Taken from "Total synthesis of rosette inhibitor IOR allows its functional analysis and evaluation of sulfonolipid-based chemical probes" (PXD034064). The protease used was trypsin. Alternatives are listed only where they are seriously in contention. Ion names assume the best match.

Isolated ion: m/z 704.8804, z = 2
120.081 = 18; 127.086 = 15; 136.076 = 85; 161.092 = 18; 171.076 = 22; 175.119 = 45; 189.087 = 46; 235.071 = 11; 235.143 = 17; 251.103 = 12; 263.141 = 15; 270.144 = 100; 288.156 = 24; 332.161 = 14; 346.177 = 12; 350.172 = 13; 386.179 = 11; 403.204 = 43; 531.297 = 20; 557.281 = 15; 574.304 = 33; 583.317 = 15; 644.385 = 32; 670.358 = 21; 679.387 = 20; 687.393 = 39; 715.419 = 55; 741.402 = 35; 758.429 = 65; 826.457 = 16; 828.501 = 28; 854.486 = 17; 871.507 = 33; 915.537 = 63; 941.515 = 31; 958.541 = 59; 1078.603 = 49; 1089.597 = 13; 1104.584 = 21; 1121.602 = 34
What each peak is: 175.12 y1 +R | 403.20 y4 +NGG | 574.30 y5 +K(+43.01) | 687.39 y6 +L | 758.43 y7 +A | 871.51 y8 +L | 958.54 y9 +S | 1121.60 y10 +Y | 189.09 b2 +TS | 288.16 b3 +V | 386.18 y4-NH3 | 557.28 y5-NH3 | 670.36 y6-NH3 | 741.40 y7-NH3 | 854.49 y8-NH3 | 941.52 y9-NH3 | 1104.58 y10-NH3 | 171.08 b2-H2O | 270.14 b3-H2O | 161.09 a2 | 235.14 int VY-CO | 251.10 int YS | 263.14 int VY | 332.16 int SVY-H2O | 350.17 int SVY | 136.08 Y immonium
Call: TSVYSLALK(+43.01)NGGR - 0.90
Modified residues: carbamylation on K9; Molecular formula: C60H101N19O20; Error: -0.6 ppm; Cleavages seen: 9 of 12; Source protein: Aminopeptidase (PTSG_02947, F2U3T3); Position in protein: 707-719; Measured neutral mass: 1407.746 Da